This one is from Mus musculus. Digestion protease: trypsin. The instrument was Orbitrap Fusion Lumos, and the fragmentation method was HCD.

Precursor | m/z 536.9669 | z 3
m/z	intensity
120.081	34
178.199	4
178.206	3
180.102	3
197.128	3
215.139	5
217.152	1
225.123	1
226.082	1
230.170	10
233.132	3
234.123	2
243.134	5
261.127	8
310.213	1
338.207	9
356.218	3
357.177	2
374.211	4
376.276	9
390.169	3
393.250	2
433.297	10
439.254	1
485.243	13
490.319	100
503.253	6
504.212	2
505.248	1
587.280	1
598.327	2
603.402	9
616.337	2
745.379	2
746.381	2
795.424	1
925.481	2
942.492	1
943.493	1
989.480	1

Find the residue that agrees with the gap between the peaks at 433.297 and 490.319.
The residue mass of glycine (G) is 57.021, which matches the gap of 57.022.

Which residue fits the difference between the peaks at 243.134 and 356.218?
Measured gap 113.084 versus residue mass 113.084: a match to leucine or isoleucine (L/I).

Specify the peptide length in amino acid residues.
Residue count: 12.

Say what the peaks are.
ion	m/z
y1 +K(tmt)	376.276
y2 +G	433.297
y2++	217.152
y3 +G	490.319
y4 +I	603.402
b2 +EL	243.134
b3 +L	356.218
b4 +M(ox)	503.253
b5 +L	616.337
b6 +E	745.379
b2-H2O	225.123
b3-H2O	338.207
b4-CH4SO	439.254
b4-H2O	485.243
b5-H2O	598.327
b7-CH4SO	795.424
b8-CH4SO	942.492
a2	215.139
int. LM(ox)-CO	233.132
int. LM(ox)	261.127
int. LEN	357.177
int. LLM(ox)	374.211
int. M(ox)LE	390.169
int. M(ox)LEN	504.212
imm F	120.081
whole tag	230.170
b8-CH4SO iso1	943.493

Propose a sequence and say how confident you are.
ELLM(ox)LENFIGGK(tmt) 99%

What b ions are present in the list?
b2, b3, b4, b5 and b6.

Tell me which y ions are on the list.
y1, y2, y3 and y4.